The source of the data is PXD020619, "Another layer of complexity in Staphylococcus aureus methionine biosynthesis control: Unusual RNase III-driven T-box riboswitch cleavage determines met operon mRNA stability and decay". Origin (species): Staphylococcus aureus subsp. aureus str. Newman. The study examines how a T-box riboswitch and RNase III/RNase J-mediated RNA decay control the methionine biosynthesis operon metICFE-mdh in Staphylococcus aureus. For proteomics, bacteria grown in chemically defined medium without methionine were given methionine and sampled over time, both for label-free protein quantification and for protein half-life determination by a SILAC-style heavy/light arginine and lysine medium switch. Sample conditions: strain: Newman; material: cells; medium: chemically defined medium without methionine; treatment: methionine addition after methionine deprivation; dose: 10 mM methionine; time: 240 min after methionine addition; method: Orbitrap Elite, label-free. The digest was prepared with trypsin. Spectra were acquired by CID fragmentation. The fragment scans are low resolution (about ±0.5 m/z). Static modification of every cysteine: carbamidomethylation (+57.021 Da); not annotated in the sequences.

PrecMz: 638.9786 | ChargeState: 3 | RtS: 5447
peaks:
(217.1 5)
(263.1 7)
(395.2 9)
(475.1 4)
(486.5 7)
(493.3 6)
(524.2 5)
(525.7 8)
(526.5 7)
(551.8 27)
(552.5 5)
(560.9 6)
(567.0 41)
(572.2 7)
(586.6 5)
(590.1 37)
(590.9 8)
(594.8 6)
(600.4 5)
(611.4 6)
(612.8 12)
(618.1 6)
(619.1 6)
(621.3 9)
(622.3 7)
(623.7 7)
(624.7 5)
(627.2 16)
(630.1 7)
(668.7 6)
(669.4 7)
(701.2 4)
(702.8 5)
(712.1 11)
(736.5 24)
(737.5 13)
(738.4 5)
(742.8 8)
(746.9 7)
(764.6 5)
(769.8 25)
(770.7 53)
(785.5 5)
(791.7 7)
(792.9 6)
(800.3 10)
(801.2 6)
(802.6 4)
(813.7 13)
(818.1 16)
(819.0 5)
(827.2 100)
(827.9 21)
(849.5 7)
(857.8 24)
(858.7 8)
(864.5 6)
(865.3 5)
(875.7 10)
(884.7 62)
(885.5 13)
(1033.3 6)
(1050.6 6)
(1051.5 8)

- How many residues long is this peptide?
  A total of 15 residues.

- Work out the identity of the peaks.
  y(3) +TFK = 395.2, y(4) +E = 524.2, y(6) +VI = 736.5, y(7) +K = 864.5, y(8) +W = 1050.6, y(11)(2+) +EDK = 712.1, y(12)(2+) +D = 769.8, y(13)(2+) +D = 827.2, y(13)(3+) = 551.8, y(14)(2+) +D = 884.7, b(2) +FD = 263.1, b(4) +DD = 493.3, b(8) = 1051.5, y(13)-18(2+) = 818.1, y(6) 13C = 737.5

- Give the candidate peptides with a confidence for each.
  {"FDDDEDKWKVIETFK": "99%"}

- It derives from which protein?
  Putative phosphoesterase NWMN_0885 (NWMN_0885, A6QFM5), residues 153 to 167.